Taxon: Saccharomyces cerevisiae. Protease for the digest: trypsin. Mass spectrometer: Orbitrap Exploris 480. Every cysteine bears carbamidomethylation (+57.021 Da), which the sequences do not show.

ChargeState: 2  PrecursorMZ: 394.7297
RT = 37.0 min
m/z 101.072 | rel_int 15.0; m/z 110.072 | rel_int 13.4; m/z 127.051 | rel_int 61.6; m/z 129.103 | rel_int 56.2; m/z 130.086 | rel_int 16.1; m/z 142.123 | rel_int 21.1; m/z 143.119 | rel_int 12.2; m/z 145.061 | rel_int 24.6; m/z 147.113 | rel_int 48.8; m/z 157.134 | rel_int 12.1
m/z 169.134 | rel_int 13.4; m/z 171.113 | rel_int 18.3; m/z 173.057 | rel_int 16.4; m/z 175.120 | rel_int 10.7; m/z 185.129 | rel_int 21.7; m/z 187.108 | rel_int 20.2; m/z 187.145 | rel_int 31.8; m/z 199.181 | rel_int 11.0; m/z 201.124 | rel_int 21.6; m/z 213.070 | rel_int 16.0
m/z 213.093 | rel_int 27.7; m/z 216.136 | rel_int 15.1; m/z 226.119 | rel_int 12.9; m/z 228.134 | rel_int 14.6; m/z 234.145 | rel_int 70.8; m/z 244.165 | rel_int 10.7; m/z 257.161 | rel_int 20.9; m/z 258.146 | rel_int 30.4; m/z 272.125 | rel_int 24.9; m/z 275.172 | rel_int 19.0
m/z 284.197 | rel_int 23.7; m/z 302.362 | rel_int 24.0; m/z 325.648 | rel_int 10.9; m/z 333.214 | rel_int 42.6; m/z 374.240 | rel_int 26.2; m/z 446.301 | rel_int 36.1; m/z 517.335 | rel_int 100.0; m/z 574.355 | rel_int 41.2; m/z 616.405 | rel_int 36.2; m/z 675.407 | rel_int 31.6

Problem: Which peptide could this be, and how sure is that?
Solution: GDVALVSK
Probability correct: 99%

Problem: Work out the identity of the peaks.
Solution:
mz,ion
147.113,y1
234.145,y2
333.214,y3
446.301,y4
517.335,y5
616.405,y6
173.057,b2
272.125,b3
129.103,y1-18
130.086,y1-17
216.136,y2-18
145.061,a2
284.197,VAL internal